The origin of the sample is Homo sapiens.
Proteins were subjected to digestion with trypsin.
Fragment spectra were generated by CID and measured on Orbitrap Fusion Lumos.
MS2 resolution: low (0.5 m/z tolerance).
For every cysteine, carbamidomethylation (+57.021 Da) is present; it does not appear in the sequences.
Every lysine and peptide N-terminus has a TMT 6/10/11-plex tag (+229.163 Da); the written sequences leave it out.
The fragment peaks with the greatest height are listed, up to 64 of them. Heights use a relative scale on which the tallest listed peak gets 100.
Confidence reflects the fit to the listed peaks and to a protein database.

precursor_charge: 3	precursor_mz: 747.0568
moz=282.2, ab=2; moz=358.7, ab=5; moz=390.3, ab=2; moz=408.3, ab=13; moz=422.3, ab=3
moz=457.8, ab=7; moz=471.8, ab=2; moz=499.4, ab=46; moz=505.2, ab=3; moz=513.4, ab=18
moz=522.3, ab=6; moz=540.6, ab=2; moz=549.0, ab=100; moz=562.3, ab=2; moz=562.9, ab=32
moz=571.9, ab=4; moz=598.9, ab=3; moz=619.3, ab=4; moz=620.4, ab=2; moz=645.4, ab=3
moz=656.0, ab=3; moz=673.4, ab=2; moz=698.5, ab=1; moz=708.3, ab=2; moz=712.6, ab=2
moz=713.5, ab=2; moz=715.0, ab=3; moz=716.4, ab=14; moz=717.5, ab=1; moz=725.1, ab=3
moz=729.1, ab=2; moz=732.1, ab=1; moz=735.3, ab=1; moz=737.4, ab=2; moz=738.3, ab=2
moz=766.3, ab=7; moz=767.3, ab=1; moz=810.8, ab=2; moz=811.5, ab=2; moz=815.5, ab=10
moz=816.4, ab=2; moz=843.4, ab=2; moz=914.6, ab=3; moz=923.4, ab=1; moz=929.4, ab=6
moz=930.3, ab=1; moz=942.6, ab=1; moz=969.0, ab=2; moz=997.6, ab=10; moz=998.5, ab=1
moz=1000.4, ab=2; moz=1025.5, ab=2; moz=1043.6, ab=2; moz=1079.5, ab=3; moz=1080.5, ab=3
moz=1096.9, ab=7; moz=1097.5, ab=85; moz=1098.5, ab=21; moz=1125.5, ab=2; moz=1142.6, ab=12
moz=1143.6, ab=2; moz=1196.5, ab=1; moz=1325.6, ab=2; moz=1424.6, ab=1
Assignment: unidentified